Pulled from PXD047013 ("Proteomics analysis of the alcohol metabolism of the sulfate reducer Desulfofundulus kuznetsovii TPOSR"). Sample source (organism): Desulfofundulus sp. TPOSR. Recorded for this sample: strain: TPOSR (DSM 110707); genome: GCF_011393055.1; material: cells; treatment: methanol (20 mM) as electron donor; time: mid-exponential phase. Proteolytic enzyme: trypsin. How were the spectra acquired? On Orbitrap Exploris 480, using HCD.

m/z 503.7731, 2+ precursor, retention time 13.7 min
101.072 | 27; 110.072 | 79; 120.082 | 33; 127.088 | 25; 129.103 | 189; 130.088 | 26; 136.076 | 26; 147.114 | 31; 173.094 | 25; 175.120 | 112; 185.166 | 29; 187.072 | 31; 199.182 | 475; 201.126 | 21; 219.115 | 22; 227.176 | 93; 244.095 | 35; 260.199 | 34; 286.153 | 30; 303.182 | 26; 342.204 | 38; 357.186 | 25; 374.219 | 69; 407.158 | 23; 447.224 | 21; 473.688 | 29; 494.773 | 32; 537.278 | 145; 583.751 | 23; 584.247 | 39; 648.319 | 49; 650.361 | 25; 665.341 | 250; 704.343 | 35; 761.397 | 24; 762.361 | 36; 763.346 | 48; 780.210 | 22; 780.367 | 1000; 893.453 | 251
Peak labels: y1 +R at 175.12 | y2 +Q at 303.18 | y3 +A at 374.22 | y4 +Y at 537.28 | y5 +Q at 665.34 | y6 +D at 780.37 | y7 +I at 893.45 | b2 +II at 227.18 | b3 +D at 342.20 | y2-NH3 at 286.15 | y5-NH3 at 648.32 | y6-H2O at 762.36 | y6-NH3 at 763.35 | a2 at 199.18 | int DQ at 244.10 | int DQY at 407.16 | imm. Q at 101.07 | imm. Y at 136.08
Best match: IIDQYAQR [very strong]
Mods: none; Formula: C44H71N13O14; Precursor mass error: +7.2 ppm; Bonds covered: 7 of 7; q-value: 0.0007; From protein: Endonuclease, Uma2 family (Restriction endonuclease fold) (SAMN02745219_02779, A0A1M6K3C7); Location: 54-61; Observed mass: 1005.532 Da